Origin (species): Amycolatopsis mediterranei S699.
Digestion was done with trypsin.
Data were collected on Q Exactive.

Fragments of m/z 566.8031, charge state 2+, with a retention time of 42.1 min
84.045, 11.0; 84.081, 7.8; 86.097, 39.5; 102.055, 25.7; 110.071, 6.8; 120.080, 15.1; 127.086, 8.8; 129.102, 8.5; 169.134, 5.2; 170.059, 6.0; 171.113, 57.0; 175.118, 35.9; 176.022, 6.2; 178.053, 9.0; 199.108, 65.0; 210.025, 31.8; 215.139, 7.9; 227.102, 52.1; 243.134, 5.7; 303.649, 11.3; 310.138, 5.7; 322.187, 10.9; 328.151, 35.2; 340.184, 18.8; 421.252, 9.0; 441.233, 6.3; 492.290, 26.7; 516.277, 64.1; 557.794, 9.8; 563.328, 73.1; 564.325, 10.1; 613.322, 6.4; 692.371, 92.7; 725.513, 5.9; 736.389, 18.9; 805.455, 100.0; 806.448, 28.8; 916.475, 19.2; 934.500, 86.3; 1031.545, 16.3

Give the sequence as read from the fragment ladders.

Precursor m/z 566.8031, charge 2+, neutral mass 1131.592 Da.

Here is the y series, read from the C-terminus and starting from water plus a proton (19.018):
y1 175.118: +156.100 = R
y2 322.187: +147.069 = F
y3 421.252: +99.065 = V
y4 492.290: +71.038 = A
y5 563.328: +71.038 = A
y6 692.371: +129.043 = E
y7 805.455: +113.084 = L/I
y8 934.500: +129.045 = E
y9 1031.545: +97.045 = P
Subtract the last y ion from the whole peptide (MH+): 101.05 = T

Series: b; read from: N-terminus; start: a proton (1.007):
b2 199.108: +198.101 = possibly P + T
b3 328.151: +129.043 = E
b4 441.233: +113.082 = L/I

Spectrum assigned to TPELEAAVFR (calc. 1131.592 Da). Note that the steps do not separate L from I.

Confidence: confident
Interpreted peaks: y1 at 175.118, y2 at 322.187, y3 at 421.252, y4 at 492.290, y5 at 563.328, y6 at 692.371, y7 at 805.455, y8 at 934.500, y9 at 1031.545, y9 2+ at 516.277, b2 at 199.108, b3 at 328.151, b4 at 441.233, y8-H2O at 916.475, b3-H2O at 310.138, a2 at 171.113, precursor-H2O 2+ at 557.794, internal-EL-CO at 215.139, internal-PE at 227.102, internal-EL at 243.134, internal-PEL at 340.184, imm. E-H2O at 84.045, imm. L/I at 86.097, imm. E at 102.055, imm. F at 120.080